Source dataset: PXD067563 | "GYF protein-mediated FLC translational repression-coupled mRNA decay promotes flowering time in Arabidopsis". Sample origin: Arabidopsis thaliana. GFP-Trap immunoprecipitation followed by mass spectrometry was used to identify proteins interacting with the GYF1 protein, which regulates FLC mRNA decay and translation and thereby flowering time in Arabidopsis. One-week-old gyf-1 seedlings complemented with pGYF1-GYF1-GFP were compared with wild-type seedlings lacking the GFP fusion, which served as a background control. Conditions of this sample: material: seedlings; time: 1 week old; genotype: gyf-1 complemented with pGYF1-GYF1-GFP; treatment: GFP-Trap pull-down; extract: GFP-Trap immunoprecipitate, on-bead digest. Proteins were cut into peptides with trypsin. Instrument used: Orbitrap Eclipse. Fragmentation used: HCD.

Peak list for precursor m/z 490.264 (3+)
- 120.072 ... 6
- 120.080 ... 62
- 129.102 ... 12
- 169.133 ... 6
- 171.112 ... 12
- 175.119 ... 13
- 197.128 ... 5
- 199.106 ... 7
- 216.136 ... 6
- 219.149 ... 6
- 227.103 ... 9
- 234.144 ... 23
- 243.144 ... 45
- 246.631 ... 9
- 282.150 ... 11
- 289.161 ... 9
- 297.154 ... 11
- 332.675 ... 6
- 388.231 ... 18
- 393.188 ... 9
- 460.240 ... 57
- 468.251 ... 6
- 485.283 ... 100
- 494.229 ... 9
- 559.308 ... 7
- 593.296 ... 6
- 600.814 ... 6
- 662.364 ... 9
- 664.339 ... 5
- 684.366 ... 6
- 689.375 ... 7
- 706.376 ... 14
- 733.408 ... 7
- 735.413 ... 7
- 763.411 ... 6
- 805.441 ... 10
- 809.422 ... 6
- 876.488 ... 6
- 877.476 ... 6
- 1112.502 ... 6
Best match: TPASHVAVFVPESK (0.99)
Mods: none | Molecular formula: C67H105N17O20 | Cleavages seen: 9 of 13 | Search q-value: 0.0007 | Neutral mass: 1467.770 Da
Ions assigned: 234.144 -> y2, 460.240 -> y4, 559.308 -> y5, 706.376 -> y6, 805.441 -> y7, 876.488 -> y8, 684.366 -> y13^2, 199.106 -> b2, 494.229 -> b5, 593.296 -> b6, 297.154 -> b6^2, 664.339 -> b7, 332.675 -> b7^2, 763.411 -> b8, 129.102 -> y1-18, 216.136 -> y2-18, 171.112 -> a2, 735.413 -> a8, 169.133 -> internal VP-28, 197.128 -> internal VP, 227.103 -> internal PE, 393.188 -> internal PASH, 120.080 -> F immonium